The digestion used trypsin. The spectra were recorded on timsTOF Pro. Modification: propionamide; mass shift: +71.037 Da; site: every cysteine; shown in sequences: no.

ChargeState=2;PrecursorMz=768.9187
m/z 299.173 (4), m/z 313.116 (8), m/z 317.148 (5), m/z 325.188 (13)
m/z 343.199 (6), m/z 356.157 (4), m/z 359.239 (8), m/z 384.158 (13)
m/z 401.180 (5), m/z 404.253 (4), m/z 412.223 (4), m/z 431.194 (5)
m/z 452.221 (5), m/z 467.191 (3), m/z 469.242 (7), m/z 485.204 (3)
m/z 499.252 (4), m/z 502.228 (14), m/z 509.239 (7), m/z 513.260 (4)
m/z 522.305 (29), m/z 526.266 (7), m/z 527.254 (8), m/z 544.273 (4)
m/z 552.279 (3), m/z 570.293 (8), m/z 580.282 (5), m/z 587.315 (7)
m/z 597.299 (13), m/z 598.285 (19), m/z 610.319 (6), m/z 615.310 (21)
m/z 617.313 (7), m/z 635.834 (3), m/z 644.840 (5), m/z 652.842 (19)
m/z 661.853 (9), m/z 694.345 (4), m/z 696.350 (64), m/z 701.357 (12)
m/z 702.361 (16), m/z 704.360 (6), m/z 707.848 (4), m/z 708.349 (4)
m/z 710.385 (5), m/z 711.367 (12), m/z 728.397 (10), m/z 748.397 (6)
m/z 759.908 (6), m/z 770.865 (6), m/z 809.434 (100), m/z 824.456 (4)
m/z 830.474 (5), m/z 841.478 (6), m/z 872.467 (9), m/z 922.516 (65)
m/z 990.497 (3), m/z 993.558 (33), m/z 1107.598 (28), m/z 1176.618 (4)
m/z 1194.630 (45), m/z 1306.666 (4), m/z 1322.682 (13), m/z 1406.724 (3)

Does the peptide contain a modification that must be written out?
The answer is no.

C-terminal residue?
Arginine, R.

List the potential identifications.
ITQSNAILCYIAR
Probability: 99%

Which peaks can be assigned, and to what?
[(809.434, "y6"), (922.516, "y7"), (696.350, "y5"), (1194.630, "y10"), (993.558, "y8"), (522.305, "y4"), (1107.598, "y9"), (615.310, "b6"), (598.285, "b6-NH3"), (652.842, "y11-H2O^2+"), (1322.682, "y11"), (597.299, "b6-H2O"), (325.188, "b3-H2O"), (711.367, "b7-NH3"), (728.397, "b7"), (661.853, "y11^2+"), (527.254, "b5-NH3"), (359.239, "y3"), (526.266, "b5-H2O"), (587.315, "a6"), (343.199, "b3"), (759.908, "parent-H2O^2+"), (841.478, "b8"), (710.385, "b7-H2O"), (317.148, "internal-TQS"), (401.180, "internal-QSNA"), (544.273, "b5"), (824.456, "b8-NH3"), (299.173, "internal-NAI"), (1176.618, "y10-H2O"), (412.223, "b4-H2O"), (1406.724, "y12-NH3")]

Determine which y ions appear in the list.
y3, y4, y5, y6, y7, y8, y9, y10 and y11.

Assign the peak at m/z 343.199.
m/z 343.199 corresponds to b3, i.e. the first 3 residues (ITQ), charge 1+.

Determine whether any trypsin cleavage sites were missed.
Count: 0.